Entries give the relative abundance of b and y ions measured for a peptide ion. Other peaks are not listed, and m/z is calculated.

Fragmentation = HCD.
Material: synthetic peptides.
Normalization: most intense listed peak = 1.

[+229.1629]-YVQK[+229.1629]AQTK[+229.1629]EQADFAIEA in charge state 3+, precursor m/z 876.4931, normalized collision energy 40
219.098 / 0.10 <y2>, 393.234 / 0.86 <b1>, 489.313 / 0.29 <b4++>,
492.302 / 0.48 <b2>, 524.831 / 0.24 <b5++>, 588.861 / 0.19 <b6++>,
620.361 / 0.38 <b3>, 639.385 / 0.10 <b7++>, 818.013 / 0.14 <b8++>,
882.535 / 0.14 <b9++>, 946.564 / 0.14 <b10++>, 977.618 / 0.19 <b4>,
982.083 / 0.10 <b11++>, 1039.596 / 1.00 <b12++>, 1048.656 / 0.10 <b5>,
1113.130 / 0.19 <b13++>, 1148.649 / 0.10 <b14++>, 1176.714 / 0.10 <b6>

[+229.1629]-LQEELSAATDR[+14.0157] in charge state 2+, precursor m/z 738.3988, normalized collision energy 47
189.135 / 1.00 <y1>, 304.162 / 0.07 <y2>, 343.254 / 0.35 <b1>,
405.209 / 0.03 <y3>, 471.313 / 0.25 <b2>, 476.246 / 0.05 <y4>,
547.283 / 0.06 <y5>, 600.355 / 0.23 <b3>, 634.315 / 0.05 <y6>,
729.398 / 0.33 <b4>, 747.400 / 0.05 <y7>, 842.482 / 0.09 <b5>,
876.442 / 0.03 <y8>, 929.514 / 0.07 <b6>, 1000.551 / 0.01 <b7>,
1133.543 / 0.01 <y10>